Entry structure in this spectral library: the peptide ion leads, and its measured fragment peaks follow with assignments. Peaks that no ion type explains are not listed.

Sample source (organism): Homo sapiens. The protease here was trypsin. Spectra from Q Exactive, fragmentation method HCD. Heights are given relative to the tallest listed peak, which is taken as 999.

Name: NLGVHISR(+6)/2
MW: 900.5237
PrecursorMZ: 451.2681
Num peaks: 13
110.072 999 imm H
181.140 190 y1+
200.140 438 a2+
228.135 214 b2+
259.662 161 y4++
268.172 94 y2+
285.156 109 b3+
294.157 55 int GVH
337.706 97 y6++
381.255 114 y3+
394.249 103 y7++
518.315 331 y4+
674.406 611 y6+
Conf.: 0.90

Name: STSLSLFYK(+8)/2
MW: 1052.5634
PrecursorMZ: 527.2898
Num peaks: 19
120.081 846 imm F
136.076 554 imm Y
137.116 279 y1-H2O+
155.128 381 y1+
161.092 869 a2+
171.077 349 b2-H2O+
189.087 532 b2+
258.109 286 b3-H2O+
270.145 214 int SLS-H2O
288.156 113 int SLS
318.191 556 y2+
348.192 191 int SLF
401.239 119 int SLSL
424.247 120 y7-H2O++
465.257 408 y3+
578.344 178 y4+
665.375 593 y5+
778.469 265 y6+
865.495 999 y7+
Conf.: 0.99

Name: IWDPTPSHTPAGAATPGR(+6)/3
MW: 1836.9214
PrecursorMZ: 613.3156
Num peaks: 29
110.072 148 imm H
159.092 206 imm W
181.140 89 y1+
200.104 455 int AGA
272.177 444 a2+
300.171 262 b2+
314.137 58 int DPT
335.214 126 y3+
402.230 83 y9++
415.198 147 b3+
423.201 135 int TPSH
507.299 62 y5+
512.278 126 y11-H2O++
521.288 64 y11++
604.319 358 y13-H2O++
635.361 97 y7+
654.843 107 y14-H2O++
663.841 88 y14++
703.369 201 y15-H2O++
706.397 69 y8+
712.375 337 y15++
760.880 81 y16-H2O++
769.888 182 y16++
770.391 198 y16++ isotope
803.450 999 y9+
862.926 64 y17++
904.499 236 y10+
1041.554 96 y11+
1225.645 172 y13+
Conf.: 0.99

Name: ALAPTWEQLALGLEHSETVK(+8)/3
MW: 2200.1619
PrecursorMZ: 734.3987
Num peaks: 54
110.072 48 imm H
137.117 72 y1-H2O+
141.103 77 int AP-CO
155.128 158 y1+
157.134 825 a2+
159.092 165 imm W
169.098 75 int AP
171.113 180 int LG
181.098 44 int PT-H2O
185.129 999 b2+
199.108 177 int PT
242.151 41 int QL
254.197 47 y2+
256.167 158 b3+
260.140 45 int TW-CO
270.147 41 int APT
288.135 64 int TW
316.130 52 int WE
354.693 48 y6++
355.243 72 y3+
367.177 59 int PTW-H2O
385.189 53 int PTW
444.190 58 int WEQ
484.288 40 y4+
504.266 77 y9++
514.231 119 int PTWE
560.810 60 y10++
571.320 122 y5+
596.329 54 y11++
642.290 124 int PTWEQ
649.344 262 y17+++
649.678 357 y17+++ isotope
652.871 56 y12++
673.024 56 y18+++
673.355 77 y18+++ isotope
708.381 236 y6+
716.899 68 y13++
755.375 85 int PTWEQL
772.419 40 y14-H2O++
781.421 110 y14++
837.421 186 y7+
865.956 35 y15-NH3++
874.460 179 y15++
916.476 38 y16-NH3++
924.986 112 y16++
950.506 103 y8+
973.516 148 y17++
974.013 288 y17++ isotope
1007.528 448 y9+
1120.614 261 y10+
1191.650 264 y11+
1304.732 97 y12+
1432.789 67 y13+
1561.837 45 y14+
Conf.: 0.99